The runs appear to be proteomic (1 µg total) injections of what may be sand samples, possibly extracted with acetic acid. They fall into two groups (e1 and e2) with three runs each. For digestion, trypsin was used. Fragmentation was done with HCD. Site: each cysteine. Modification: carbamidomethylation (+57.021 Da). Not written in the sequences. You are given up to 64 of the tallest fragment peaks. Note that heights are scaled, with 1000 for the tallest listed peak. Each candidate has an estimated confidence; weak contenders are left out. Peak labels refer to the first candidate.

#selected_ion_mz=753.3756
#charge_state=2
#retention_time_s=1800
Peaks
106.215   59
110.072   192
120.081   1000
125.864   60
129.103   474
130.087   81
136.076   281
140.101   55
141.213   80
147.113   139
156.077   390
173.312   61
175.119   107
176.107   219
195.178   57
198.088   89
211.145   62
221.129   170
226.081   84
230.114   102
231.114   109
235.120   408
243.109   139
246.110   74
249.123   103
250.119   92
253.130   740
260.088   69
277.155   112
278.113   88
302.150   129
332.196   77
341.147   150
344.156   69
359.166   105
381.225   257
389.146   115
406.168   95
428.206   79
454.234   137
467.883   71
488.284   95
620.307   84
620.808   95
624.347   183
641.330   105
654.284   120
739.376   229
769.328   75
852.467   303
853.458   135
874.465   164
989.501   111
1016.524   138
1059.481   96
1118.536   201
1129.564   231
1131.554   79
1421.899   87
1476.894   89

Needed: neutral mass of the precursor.
(m/z − 1.00728) × 2 = 1504.737 Da.

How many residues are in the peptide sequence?
Length: 13 residues.

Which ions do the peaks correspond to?
y1 156.08
y2 253.13
y3 381.23
y6 624.35
y7 739.38
y10 1129.56
b2 249.12
b5 654.28
y2-H2O 235.12
y11-H2O++ 620.31
y11-NH3++ 620.81
b2-H2O 231.11
a2 221.13
int(TQ) 230.11
int(QN) 243.11
int(NY-CO) 250.12
int(DGS) 260.09
int(YL) 277.16
int(NY) 278.11
int(TQN) 344.16
immonium H 110.07
immonium F 120.08
immonium Y 136.08

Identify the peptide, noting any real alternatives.
FTQNYLDGSVKPH (prob. 0.99)

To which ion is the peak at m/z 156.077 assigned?
m/z 156.077 = y1; the last residue (H), charge 1+.

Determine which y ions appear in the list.
y1, y2, y3, y6, y7 and y10.

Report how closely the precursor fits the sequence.
Using the theoretical m/z of 753.3728, one obtains an error of +3.7 ppm.